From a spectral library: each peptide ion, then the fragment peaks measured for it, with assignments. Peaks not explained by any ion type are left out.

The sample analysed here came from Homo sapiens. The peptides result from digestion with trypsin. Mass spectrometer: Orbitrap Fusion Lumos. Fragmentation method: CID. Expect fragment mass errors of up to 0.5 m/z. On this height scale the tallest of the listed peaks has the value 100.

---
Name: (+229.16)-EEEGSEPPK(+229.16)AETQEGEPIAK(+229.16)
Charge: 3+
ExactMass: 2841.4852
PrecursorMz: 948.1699
peaks:
  359.18: 4  # b1
  376.29: 9  # y1
  447.29: 14  # y2
  488.28: 7  # b2
  617.39: 13  # b3
  657.44: 63  # y4
  658.39: 6  # y4 isotope
  674.36: 6  # b4
  721.39: 17  # b9(2+)
  756.89: 12  # b10(2+)
  761.32: 10  # b5
  821.60: 28  # b11(2+)
  843.50: 22  # y6
  844.49: 5  # y6 isotope
  872.26: 16  # b12(2+) or b6-H2O
  880.28: 4  # y12(2+)
  890.41: 73  # b6
  891.43: 6  # b6 isotope
  928.47: 8  # y13(2+)
  936.07: 11  # b13(2+)
  968.12: 8  # y14-H2O(2+)
  972.63: 9  # y7
  977.15: 100  # y14(2+)
  1000.55: 28  # b14(2+)
  1029.00: 10  # b15(2+)
  1032.60: 4  # y15-H2O(2+)
  1041.60: 6  # y15(2+)
  1083.55: 4  # y8-NH3
  1093.64: 86  # b16(2+)
  1100.58: 6  # y8
  1113.67: 19  # y17(2+)
  1141.97: 6  # b17(2+)
  1178.20: 13  # y18(2+)
  1184.56: 6  # y9-NH3
  1198.64: 13  # b18(2+)
  1201.65: 16  # y9
  1202.61: 4  # y9 isotope
  1242.70: 8  # y19(2+)
  1330.70: 8  # y10
  1401.75: 6  # y11
  1441.77: 4  # b9
Confidence: 0.99

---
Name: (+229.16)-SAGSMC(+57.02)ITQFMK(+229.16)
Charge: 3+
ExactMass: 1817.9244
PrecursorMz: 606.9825
peaks:
  376.25: 69  # y1
  442.39: 53  # y5(2+)
  468.96: 41  # b7(2+)
  499.03: 7  # y6(2+)
  507.31: 100  # y2
  508.32: 37  # y2 isotope
  510.46: 50  # b8-H2O(2+)
  519.60: 77  # b8(2+)
  574.56: 22  # b9-H2O(2+)
  583.56: 28  # b9(2+)
  654.38: 59  # y3
  656.74: 58  # b10(2+)
  663.34: 8  # b5
  722.14: 30  # b11(2+)
  782.38: 10  # y4
  823.39: 11  # b6
  824.33: 7  # b6 isotope
  883.53: 7  # y5
  936.42: 20  # b7
Confidence: 0.99

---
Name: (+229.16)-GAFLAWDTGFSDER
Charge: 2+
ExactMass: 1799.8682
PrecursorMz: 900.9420
peaks:
  287.21: 4  # b1
  304.14: 25  # y2
  330.26: 3  # a2
  358.21: 7  # b2
  477.34: 8  # a3
  505.31: 19  # b3
  590.37: 4  # a4
  618.41: 21  # b4
  689.45: 27  # b5
  690.40: 3  # b5 isotope
  710.39: 5  # y6
  793.42: 7  # y7-H2O
  811.42: 95  # y7
  875.57: 14  # b6
  891.96: 9  # prec-H2O(2+)
  926.44: 9  # y8
  990.55: 100  # b7
  991.58: 6  # b7 isotope
  1091.57: 5  # b8
  1112.55: 21  # y9
  1148.54: 7  # b9
  1183.52: 25  # y10
  1295.69: 7  # b10
  1296.57: 15  # y11
  1382.63: 4  # b11
  1443.65: 9  # y12
  1497.73: 74  # b12
  1498.66: 6  # b12 isotope
  1514.77: 4  # y13
  1626.77: 10  # b13
Confidence: 0.99

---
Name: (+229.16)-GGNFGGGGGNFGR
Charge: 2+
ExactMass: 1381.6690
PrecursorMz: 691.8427
peaks:
  287.17: 7  # b1
  344.18: 8  # b2
  362.20: 10  # y3-NH3
  379.17: 6  # y3
  430.26: 10  # a3
  458.25: 36  # b3
  459.20: 4  # b3 isotope
  476.24: 11  # y4-NH3
  550.26: 4  # y5
  577.30: 30  # a4
  605.29: 38  # b4
  607.32: 5  # y6
  647.32: 5  # y7-NH3
  662.31: 37  # b5
  664.24: 15  # y7
  683.12: 100  # prec-H2O(2+)
  719.37: 28  # b6
  721.34: 15  # y8
  776.39: 24  # b7
  778.39: 50  # y9
  833.42: 19  # b8
  890.42: 22  # b9
  907.45: 12  # y10-H2O
  925.42: 28  # y10
  976.47: 5  # a10
  1004.50: 55  # b10
  1005.41: 8  # b10 isotope
  1022.44: 7  # y11-NH3
  1039.50: 12  # y11
  1096.43: 21  # y12
  1123.52: 11  # a11
  1151.48: 23  # b11
  1208.53: 35  # b12
  1209.46: 8  # b12 isotope
Confidence: 0.99